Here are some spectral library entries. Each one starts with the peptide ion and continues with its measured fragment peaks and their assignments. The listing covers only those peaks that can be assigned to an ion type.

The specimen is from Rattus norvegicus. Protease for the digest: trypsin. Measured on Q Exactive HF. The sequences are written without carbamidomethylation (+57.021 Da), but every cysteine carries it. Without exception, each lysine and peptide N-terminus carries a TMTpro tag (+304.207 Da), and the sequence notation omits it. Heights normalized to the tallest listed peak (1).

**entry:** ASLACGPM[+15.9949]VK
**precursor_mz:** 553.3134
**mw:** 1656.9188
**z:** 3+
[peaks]
155.081 , 0.059 internal GP
245.095 , 0.107 internal PM[+15.9949]
302.117 , 0.050 internal GPM[+15.9949]
305.214 , 0.304 intact tag
348.257 , 0.212 a1
376.252 , 0.270 b1
397.742 , 0.049 y4^2
445.273 , 0.089 b2-H2O
451.320 , 1.000 y1
463.283 , 0.516 b2
548.373 , 0.190 a3
550.389 , 0.574 y2
558.360 , 0.191 b3-H2O
576.368 , 0.710 b3
619.409 , 0.072 a4
633.426 , 0.260 y3-CH4SO
647.405 , 0.577 b4
697.423 , 0.167 y3
730.478 , 0.166 y4-CH4SO
779.439 , 0.138 a5
787.502 , 0.091 y5-CH4SO
794.476 , 0.051 y4
807.434 , 0.190 b5
864.456 , 0.123 b6
Chance of being right: 0.99

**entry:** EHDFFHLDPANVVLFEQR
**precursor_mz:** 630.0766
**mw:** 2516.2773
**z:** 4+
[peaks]
110.071 , 0.172 imm. H
120.081 , 0.092 imm. F
141.102 , 0.018 internal PA-CO
158.092 , 0.019 y1-NH3
169.097 , 0.021 internal PA
175.119 , 0.073 y1
233.165 , 0.023 internal LF-CO
261.160 , 0.017 internal LF
283.140 , 0.068 internal PAN
286.151 , 0.037 y2-NH3
303.178 , 0.118 y2
305.214 , 0.020 intact tag
366.177 , 0.034 internal HLD
382.208 , 0.019 internal PANV
398.167 , 0.023 internal DPAN
432.221 , 0.059 y3
434.256 , 0.038 b1
513.246 , 0.015 internal FHLD
562.261 , 0.019 y4-NH3
571.317 , 0.022 b2
579.288 , 0.285 y4
675.346 , 0.015 y5-NH3
686.343 , 0.109 b3
692.373 , 0.508 y5
791.441 , 0.257 y6
805.416 , 0.017 a4
833.411 , 0.107 b4
890.511 , 0.033 y7
952.485 , 0.055 a5
980.480 , 0.200 b5
1004.552 , 0.027 y8
1089.543 , 0.134 a6
1117.538 , 0.264 b6
1202.627 , 0.033 a7
1230.623 , 0.121 b7
1327.640 , 0.038 b8-H2O
1345.650 , 1.000 b8
1442.702 , 0.102 b9
1485.744 , 0.042 a10
1495.730 , 0.015 b10-H2O
1513.739 , 0.210 b10
1599.787 , 0.095 a11
1627.782 , 0.474 b11
1698.858 , 0.043 a12
1726.849 , 0.108 b12
Chance of being right: 0.99

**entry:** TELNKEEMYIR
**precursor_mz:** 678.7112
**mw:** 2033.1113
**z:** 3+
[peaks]
136.076 , 0.440 imm. Y
158.092 , 0.108 y1-NH3
175.119 , 1.000 y1
271.177 , 0.165 y2-NH3
288.203 , 0.150 y2
305.214 , 0.241 intact tag
406.262 , 0.151 b1
434.240 , 0.120 y3-NH3
451.266 , 0.134 y3
535.305 , 0.277 b2
582.306 , 0.585 y4
648.390 , 0.201 b3
711.349 , 0.598 y5
762.431 , 0.142 b4
814.936 , 0.112 y10^2
840.388 , 0.127 y6
1386.739 , 0.130 y8
1452.819 , 0.785 b7
1499.818 , 0.314 y9
1583.858 , 0.606 b8
Chance of being right: 0.99

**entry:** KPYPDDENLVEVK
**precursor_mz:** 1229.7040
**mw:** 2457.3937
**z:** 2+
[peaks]
305.214 , 0.141 intact tag
451.320 , 0.342 y1
550.388 , 0.192 y2
661.420 , 0.026 y3-H2O
662.872 , 0.029 b6^2
679.430 , 0.264 y3
684.283 , 0.029 internal PDDENL
709.521 , 0.163 a1
737.516 , 1.000 b1
778.499 , 0.134 y4
891.583 , 0.055 y5
969.637 , 0.085 a3
997.632 , 0.210 b3
1004.546 , 0.035 b12^2
1005.627 , 0.058 y6
1134.668 , 0.097 y7
1209.712 , 0.141 b5
1249.696 , 0.099 y8
1324.740 , 0.138 b6
1453.784 , 0.025 b7
1461.774 , 0.227 y10
1567.818 , 0.168 b8
1624.849 , 0.031 y11
1652.908 , 0.025 a9
1680.907 , 0.175 b9
1703.881 , 0.032 y12-H2O
1721.891 , 0.435 y12
1779.974 , 0.169 b10
Chance of being right: 0.99